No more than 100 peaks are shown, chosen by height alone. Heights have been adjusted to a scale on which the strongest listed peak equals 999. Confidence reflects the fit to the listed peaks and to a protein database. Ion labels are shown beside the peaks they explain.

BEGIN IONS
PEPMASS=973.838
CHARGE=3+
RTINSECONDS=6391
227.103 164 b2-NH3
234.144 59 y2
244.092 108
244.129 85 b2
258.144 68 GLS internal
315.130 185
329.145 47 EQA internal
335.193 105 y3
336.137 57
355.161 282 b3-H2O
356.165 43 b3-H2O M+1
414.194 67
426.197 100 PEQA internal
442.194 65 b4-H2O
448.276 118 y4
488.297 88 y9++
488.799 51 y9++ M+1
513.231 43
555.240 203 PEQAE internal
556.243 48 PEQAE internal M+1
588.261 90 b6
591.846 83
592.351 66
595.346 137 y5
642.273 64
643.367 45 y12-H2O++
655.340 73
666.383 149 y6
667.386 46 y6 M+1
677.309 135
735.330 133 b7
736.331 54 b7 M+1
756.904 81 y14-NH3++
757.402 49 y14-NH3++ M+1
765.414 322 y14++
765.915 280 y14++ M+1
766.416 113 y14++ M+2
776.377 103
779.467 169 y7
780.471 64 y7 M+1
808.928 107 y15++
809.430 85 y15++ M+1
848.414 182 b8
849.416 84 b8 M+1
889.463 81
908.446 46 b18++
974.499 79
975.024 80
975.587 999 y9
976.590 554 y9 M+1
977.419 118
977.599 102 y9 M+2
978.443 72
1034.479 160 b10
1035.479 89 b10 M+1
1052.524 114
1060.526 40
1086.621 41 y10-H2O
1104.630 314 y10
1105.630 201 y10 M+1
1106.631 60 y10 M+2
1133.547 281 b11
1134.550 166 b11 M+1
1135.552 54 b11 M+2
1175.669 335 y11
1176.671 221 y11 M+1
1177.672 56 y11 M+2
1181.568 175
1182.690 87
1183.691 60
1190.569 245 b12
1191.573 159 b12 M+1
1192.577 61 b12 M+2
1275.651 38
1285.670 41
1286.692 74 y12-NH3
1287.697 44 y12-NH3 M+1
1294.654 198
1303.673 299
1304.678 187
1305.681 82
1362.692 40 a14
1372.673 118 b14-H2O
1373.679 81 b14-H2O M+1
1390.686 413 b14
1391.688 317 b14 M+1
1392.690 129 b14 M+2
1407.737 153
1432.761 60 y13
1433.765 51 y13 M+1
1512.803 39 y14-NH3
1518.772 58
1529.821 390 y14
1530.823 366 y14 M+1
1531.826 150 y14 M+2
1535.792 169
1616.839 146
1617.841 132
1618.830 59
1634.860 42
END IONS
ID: KDESGAFIEGVGLSPEQAEPVLAFLTSK 99%
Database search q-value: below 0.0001 | Species: Paracoccus denitrificans

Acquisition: The sample is from Paracoccus denitrificans SD1. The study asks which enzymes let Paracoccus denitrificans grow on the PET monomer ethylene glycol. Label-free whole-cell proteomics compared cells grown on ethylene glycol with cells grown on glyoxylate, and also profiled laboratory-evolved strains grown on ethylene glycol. The proteins underwent trypsin digestion. Mass spectrometer Orbitrap Exploris 480, fragmentation HCD.